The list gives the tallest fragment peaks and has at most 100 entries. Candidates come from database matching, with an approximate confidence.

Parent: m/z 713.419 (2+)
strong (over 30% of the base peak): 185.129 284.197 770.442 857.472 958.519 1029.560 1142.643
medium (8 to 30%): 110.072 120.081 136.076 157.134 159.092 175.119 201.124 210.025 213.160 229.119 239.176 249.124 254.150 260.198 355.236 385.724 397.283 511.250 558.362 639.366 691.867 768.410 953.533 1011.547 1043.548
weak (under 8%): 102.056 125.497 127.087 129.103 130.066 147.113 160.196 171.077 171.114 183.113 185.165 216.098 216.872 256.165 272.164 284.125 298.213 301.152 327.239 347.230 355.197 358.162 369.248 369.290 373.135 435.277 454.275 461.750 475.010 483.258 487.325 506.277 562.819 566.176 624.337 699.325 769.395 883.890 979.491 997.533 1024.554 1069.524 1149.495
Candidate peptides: {"LAVLATSPDANIIK": "99%"}
Modifications: none | Monoisotopic mass: 1424.8239 Da | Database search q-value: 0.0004
Ions assigned: y1-H2O at 129.10; y1 at 147.11; a2 at 157.13; int AV at 171.11; b2 at 185.13; int VL-CO at 185.17; int VL at 213.16; y2 at 260.20; int PDA at 284.13; b3 at 284.20; int AVLA at 355.24; y7 2+ at 385.72; b4 at 397.28; y4 at 487.33; y10-H2O 2+ at 506.28; int PDANI at 511.25; y5 at 558.36; y11-H2O 2+ at 562.82; int PDANII at 624.34; y7 at 770.44; y8 at 857.47; y9 at 958.52; y10-H2O at 1011.55; y10 at 1029.56; y11 at 1142.64

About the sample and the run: The sample analysed here came from Pseudomonas aeruginosa BWHPSA046. Experimental condition: strain: PAO1; material: total cell lysate; extract: streptavidin enrichment of desthiobiotin-clicked proteins. Protease: trypsin. The spectra were recorded on Q Exactive Plus. Where isotope peaks gave a fragment's charge, it was converted to its singly charged m/z.